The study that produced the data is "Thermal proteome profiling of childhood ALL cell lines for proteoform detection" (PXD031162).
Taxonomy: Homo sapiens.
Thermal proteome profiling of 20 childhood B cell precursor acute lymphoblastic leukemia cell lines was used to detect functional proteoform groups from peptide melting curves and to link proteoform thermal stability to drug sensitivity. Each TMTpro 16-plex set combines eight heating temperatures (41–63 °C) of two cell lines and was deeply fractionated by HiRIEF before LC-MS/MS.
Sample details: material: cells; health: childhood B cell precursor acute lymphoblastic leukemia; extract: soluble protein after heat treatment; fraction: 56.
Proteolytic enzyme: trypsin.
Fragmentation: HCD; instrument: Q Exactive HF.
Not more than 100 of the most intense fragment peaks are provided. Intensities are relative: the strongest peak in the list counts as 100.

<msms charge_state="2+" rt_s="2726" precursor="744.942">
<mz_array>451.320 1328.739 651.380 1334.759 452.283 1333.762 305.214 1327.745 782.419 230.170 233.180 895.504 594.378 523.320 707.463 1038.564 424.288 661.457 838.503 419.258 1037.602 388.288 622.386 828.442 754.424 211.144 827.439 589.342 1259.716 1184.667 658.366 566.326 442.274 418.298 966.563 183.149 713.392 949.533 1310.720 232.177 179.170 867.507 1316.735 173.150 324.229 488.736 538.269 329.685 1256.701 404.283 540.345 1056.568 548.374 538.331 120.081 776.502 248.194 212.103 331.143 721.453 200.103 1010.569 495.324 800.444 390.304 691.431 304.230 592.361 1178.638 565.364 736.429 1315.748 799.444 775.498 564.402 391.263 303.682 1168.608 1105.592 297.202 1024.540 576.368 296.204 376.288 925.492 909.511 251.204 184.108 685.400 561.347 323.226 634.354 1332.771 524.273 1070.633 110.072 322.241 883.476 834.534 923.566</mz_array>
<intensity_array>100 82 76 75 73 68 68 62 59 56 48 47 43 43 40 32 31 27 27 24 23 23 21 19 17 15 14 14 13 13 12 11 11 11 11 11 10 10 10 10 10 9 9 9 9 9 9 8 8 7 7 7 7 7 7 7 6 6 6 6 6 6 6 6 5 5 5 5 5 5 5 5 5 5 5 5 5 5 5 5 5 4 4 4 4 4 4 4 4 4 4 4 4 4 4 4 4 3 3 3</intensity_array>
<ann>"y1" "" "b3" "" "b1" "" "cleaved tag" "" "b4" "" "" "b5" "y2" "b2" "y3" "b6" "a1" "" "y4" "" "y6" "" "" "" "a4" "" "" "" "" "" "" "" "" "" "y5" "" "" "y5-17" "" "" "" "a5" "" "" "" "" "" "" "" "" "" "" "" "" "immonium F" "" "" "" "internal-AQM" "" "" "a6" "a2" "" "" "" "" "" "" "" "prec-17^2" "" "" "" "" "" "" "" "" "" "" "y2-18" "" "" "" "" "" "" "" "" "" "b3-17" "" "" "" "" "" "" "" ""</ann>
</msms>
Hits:
- [TMTpro]-FAQMLE[Methyl]K[TMTpro] (0.90)
Chemical formula: C56[13C]14H115N11[15N]4O17S; Monoisotopic mass: 1487.8667 Da; Bonds covered: 6 of 6; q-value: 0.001; From protein: Isocitrate dehydrogenase [NADP], mitochondrial (IDH2, P48735); Protein positions: 394-400; Protein's organism: Homo sapiens; Neutral mass: 1487.869 Da; Order taken from the database: none